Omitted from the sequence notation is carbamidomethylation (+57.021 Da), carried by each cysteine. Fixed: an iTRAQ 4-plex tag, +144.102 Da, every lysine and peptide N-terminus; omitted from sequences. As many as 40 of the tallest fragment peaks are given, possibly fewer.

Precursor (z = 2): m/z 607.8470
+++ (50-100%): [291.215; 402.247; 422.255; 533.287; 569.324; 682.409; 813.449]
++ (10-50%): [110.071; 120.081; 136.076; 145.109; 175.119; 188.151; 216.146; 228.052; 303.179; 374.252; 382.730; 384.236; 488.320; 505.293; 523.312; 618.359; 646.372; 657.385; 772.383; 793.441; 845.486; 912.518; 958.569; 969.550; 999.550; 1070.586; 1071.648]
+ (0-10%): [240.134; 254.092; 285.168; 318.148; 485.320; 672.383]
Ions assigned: y1+ at 291.215, y2+ at 422.255, y3+ at 569.324, b3+ at 402.247, b4+ at 533.287, y4+ at 682.409, y5+ at 813.449, intact tag at 145.109, b2+ at 303.179, a3+ at 374.252, b5+ at 646.372, b1+ at 216.146, y7+ at 999.550, a1+ at 188.151, b3-H2O+ at 384.236, Imm-F at 120.081, a4+ at 505.293, y6+ at 912.518, b6+ at 793.441, b2-H2O+ at 285.168, SVM internal at 318.148
What it could be:
#1 ASVMLFMK (very high)
Molecular formula: C50[13C]6H95N11[15N]2O12S2
Backbone bonds with an ion: 7 of 7
Organism: Mus musculus
Observed mass: 1213.679 Da
Residues the ladder does not order: none

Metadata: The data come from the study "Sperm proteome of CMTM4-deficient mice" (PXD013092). Taxonomy: Mus musculus. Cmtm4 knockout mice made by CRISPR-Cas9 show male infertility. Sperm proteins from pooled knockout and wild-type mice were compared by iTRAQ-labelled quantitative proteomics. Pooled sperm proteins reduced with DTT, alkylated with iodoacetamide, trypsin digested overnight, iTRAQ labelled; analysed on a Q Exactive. The sample: material: sperm; itraq mix: Cmtm4 knockout and wild type. For digestion, trypsin was used. Measurements were performed with Q Exactive as the instrument.